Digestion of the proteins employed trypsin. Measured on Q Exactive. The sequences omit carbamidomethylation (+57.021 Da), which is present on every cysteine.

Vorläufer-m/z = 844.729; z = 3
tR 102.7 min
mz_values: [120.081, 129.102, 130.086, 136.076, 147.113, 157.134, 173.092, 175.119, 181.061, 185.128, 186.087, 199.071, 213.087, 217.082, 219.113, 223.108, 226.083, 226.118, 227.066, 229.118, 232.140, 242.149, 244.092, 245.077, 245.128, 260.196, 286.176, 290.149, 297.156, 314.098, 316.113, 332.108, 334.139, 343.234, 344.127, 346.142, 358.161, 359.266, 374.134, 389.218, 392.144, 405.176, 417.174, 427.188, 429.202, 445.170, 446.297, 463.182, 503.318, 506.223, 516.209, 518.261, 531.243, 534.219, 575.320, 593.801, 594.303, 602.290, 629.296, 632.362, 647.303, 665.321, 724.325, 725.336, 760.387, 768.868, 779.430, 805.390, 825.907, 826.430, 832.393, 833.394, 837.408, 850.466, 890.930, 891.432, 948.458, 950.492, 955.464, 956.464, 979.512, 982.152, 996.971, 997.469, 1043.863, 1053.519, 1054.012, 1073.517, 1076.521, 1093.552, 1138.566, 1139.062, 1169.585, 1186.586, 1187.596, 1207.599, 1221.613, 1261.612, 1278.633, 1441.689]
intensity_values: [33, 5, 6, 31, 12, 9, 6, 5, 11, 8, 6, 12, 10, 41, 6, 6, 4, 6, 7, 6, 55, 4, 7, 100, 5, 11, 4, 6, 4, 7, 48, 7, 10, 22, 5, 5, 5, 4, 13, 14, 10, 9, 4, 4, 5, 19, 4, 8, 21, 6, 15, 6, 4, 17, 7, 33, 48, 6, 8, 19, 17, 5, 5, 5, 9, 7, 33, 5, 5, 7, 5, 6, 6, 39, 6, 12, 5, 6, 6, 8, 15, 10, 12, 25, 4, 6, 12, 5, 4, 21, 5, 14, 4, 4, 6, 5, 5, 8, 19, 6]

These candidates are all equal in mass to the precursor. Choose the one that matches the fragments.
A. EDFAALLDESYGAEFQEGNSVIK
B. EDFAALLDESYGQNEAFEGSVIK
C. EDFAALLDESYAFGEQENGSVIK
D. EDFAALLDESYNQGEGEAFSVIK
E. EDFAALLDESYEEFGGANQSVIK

B
A count of matched b and y ions gives 13 for A, 19 for B, 14 for C, 14 for D and 12 for E.

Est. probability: 99%
Assigned peaks:
Imm-F	120.08
y1-H2O	129.10
y1-NH3	130.09
Imm-Y	136.08
y1	147.11
internal-AL-CO	157.13
internal-AL	185.13
internal-GQ	186.09
a2	217.08
internal-FA	219.11
internal-NE-H2O	226.08
b2-H2O	227.07
internal-LD	229.12
internal-NE	244.09
b2	245.08
y2	260.20
internal-FAA	290.15
internal-DES-H2O	314.10
internal-DES	332.11
internal-DFA	334.14
internal-LDE	358.16
y3	359.27
b3-H2O	374.13
b3	392.14
internal-DFAA	405.18
b4-H2O	445.17
y4	446.30
b4	463.18
y5	503.32
a5	506.22
b5-H2O	516.21
b5	534.22
b6-H2O	629.30
y6	632.36
b6	647.30
b7	760.39
y7	779.43
y8	850.47
y9	979.51
y10-NH3	1076.52
y10	1093.55
y11	1221.61
y12-NH3	1261.61
y12	1278.63
y13	1441.69